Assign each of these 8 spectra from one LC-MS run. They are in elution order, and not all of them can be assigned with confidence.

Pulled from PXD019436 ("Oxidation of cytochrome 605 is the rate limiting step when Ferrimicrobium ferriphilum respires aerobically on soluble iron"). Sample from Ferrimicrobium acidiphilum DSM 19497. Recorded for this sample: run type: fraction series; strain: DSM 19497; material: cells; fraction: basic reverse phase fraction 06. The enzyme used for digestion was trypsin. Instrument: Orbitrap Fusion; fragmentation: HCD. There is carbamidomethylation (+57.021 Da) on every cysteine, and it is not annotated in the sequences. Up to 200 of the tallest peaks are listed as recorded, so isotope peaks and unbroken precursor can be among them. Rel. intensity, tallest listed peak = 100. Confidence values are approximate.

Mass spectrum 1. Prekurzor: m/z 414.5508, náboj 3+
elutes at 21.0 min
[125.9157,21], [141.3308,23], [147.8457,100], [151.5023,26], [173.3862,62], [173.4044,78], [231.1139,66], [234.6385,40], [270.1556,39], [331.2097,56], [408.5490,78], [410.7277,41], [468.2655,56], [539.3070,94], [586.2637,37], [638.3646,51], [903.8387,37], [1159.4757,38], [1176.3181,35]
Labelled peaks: 331.2097 [y3 +GVR]; 468.2655 [y4 +H]; 234.6385 [y4(2+)]; 539.3070 [y5 +A]; 270.1556 [y5(2+)]; 638.3646 [y6 +V]; 410.7277 [y8-NH3(2+)]; 586.2637 [b5-H2O]; 408.5490 [p-H2O(3+)]
Match: QFEQAVAHGVR
Probability: 90%
Mass error: -0.6 ppm

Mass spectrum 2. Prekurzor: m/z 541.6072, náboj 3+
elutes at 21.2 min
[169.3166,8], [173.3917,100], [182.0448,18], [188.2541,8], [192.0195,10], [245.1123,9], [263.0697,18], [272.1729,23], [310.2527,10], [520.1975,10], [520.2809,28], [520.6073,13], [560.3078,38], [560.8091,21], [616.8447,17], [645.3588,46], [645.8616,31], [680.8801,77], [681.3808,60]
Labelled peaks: 272.1729 [y2 +PR]; 560.3078 [y10(2+)]; 616.8447 [y11(2+) +L]; 645.3588 [y12(2+) +G]; 680.8801 [y13(2+) +A]; 263.0697 [b2 +DM(ox)]; 560.8091 [y10(2+) M+1]; 645.8616 [y12(2+) M+1]; 681.3808 [y13(2+) M+1]
Match: DM(ox)AGLGLARPHSEPR
Probability: 90%
Mass error: +0.2 ppm

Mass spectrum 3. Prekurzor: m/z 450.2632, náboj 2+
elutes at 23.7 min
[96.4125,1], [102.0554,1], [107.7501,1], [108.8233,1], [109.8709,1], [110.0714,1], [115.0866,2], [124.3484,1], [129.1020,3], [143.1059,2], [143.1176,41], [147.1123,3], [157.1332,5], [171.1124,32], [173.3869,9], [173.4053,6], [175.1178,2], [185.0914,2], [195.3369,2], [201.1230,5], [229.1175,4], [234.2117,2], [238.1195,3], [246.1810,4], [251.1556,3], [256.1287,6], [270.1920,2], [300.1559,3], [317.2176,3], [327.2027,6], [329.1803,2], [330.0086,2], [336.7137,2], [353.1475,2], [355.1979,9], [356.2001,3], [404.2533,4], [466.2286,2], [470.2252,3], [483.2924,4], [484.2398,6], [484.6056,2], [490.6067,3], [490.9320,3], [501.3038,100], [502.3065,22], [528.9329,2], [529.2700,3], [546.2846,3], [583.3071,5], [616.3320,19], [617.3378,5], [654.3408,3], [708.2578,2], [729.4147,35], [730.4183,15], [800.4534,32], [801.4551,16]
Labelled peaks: 147.1123 [y1 +K]; 246.1810 [y2 +V]; 317.2176 [y3 +A]; 404.2533 [y4 +S]; 501.3038 [y5 +P]; 251.1556 [y5(2+)]; 616.3320 [y6 +D]; 729.4147 [y7 +L]; 800.4534 [y8 +A]; 171.1124 [b2 +VA]; 583.3071 [b6]; 654.3408 [b7 +A]; 129.1020 [y1-H2O]; 483.2924 [y5-H2O]; 300.1559 [y6-NH3(2+)]; 143.1176 [a2]; 185.0914 [int(PS)]; 201.1230 [int(LD-CO)]; 229.1175 [int(LD)]; 238.1195 [int(PSA-H2O)]; 256.1287 [int(PSA)]; 355.1979 [int(PSAV)]; 356.2001 [int(PSAV) M+1]; 502.3065 [y5 M+1]; 617.3378 [y6 M+1]; 730.4183 [y7 M+1]; 801.4551 [y8 M+1]
Match: VALDPSAVK
Probability: 99%
Mass error: -0.6 ppm

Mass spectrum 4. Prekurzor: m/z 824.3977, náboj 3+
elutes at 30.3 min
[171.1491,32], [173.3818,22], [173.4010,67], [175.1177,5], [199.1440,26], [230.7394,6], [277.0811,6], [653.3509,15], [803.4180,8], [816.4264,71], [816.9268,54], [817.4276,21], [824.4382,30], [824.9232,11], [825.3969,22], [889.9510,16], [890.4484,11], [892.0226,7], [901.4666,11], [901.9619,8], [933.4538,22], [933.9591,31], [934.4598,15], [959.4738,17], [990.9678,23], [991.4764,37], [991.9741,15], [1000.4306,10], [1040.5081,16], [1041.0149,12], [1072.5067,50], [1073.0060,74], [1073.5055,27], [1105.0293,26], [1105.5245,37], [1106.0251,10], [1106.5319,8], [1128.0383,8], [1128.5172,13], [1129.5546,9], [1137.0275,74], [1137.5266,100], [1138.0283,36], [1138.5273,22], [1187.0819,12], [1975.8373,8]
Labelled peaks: 175.1177 [y1 +R]; 816.4264 [y14(2+)]; 889.9510 [y15(2+) +M(ox)]; 933.4538 [y16(2+) +S]; 990.9678 [y17(2+) +D]; 1072.5067 [y18(2+) +Y]; 1137.0275 [y19(2+) +E]; 199.1440 [b2 +VV]; 1040.5081 [y18-CH4SO(2+)]; 1105.0293 [y19-CH4SO(2+)]; 1128.0383 [y19-H2O(2+)]; 1128.5172 [y19-NH3(2+)]; 171.1491 [a2]; 816.9268 [y14(2+) M+1]; 817.4276 [y14(2+) M+2]; 890.4484 [y15(2+) M+1]; 933.9591 [y16(2+) M+1]; 934.4598 [y16(2+) M+2]; 991.4764 [y17(2+) M+1]; 991.9741 [y17(2+) M+2]; 1041.0149 [y18-CH4SO(2+) M+1]; 1073.0060 [y18(2+) M+1]; 1073.5055 [y18(2+) M+2]; 1105.5245 [y19-CH4SO(2+) M+1]; 1106.0251 [y19-CH4SO(2+) M+2]; 1106.5319 [y19-CH4SO(2+) M+3]; 1137.5266 [y19(2+) M+1]; 1138.0283 [y19(2+) M+2]; 1138.5273 [y19(2+) M+3]
Match: VVEYDSM(ox)PTEPDRVDVIYATR
Probability: 90%
Mass error: +1.1 ppm

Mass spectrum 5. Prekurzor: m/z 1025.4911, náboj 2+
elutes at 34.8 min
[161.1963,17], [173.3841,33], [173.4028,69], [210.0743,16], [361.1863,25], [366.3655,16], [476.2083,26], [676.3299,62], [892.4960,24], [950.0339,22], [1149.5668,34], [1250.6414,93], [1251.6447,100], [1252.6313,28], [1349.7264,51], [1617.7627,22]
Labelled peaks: 361.1863 [y3 +GER]; 476.2083 [y4 +D]; 676.3299 [y6 +TV]; 1250.6414 [y11]; 1349.7264 [y12 +V]; 1251.6447 [y11 M+1]
Match: AAEEGDQVTFNVITVDGER
Probability: 90%
Mass error: +1.3 ppm

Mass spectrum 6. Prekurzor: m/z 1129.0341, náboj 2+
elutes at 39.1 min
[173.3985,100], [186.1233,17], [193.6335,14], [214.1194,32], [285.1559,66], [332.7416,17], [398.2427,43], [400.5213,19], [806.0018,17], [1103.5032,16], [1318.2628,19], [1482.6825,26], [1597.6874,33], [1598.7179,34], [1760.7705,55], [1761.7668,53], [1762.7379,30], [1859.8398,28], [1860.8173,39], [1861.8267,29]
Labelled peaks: 1482.6825 [y13]; 1597.6874 [y14 +D]; 1760.7705 [y15 +Y]; 1859.8398 [y16 +V]; 214.1194 [b2 +NV]; 285.1559 [b3 +A]; 398.2427 [b4 +I]; 186.1233 [a2]; 1761.7668 [y15 M+1]
Match: NVAIVYDSNDFDQSQAETLK
Probability: 90%
Mass error: -0.4 ppm

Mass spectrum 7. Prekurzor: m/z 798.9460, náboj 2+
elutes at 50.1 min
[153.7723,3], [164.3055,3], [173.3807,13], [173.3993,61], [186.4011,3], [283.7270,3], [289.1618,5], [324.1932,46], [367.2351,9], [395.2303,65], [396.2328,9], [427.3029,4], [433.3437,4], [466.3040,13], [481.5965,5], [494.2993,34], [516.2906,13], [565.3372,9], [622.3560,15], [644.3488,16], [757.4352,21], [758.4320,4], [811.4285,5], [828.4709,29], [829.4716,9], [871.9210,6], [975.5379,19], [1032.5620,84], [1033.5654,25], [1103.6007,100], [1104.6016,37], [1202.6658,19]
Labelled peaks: 395.2303 [y3 +TFK]; 494.2993 [y4 +V]; 1103.6007 [b11]; 1202.6658 [b12 +V]; 396.2328 [y3 M+1]; 1104.6016 [b11 M+1]
Match: (ac)-MGILSGLGGFKVTFK
Probability: 60%
Lower-ranked matches: another sequence or form (40%)

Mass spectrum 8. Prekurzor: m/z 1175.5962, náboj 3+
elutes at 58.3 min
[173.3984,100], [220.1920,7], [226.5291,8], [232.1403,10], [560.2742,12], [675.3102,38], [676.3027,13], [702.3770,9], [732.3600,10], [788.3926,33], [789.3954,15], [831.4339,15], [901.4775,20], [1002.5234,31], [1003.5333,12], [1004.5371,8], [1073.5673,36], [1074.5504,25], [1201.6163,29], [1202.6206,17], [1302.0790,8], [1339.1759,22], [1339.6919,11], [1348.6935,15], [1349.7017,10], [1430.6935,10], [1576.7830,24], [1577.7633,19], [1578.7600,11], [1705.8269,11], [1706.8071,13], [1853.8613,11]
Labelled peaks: 232.1403 [y2 +GR]; 560.2742 [y5 +QAE]; 675.3102 [y6 +D]; 788.3926 [y7 +I]; 901.4775 [y8 +I]; 1002.5234 [y9 +T]; 1073.5673 [y10 +A]; 1201.6163 [y11 +Q]; 1348.6935 [y12 +F]; 1576.7830 [y15 +GGN]; 1705.8269 [y16 +E]; 702.3770 [b7]; 831.4339 [b8-H2O]; 789.3954 [y7 M+1]; 1003.5333 [y9 M+1]; 1004.5371 [y9 M+2]; 1202.6206 [y11 M+1]; 1349.7017 [y12 M+1]
Match: VSVSTIDFPLWISQVFEGGNFQATIIDQAEGR
Probability: 90%
Mass error: +1.3 ppm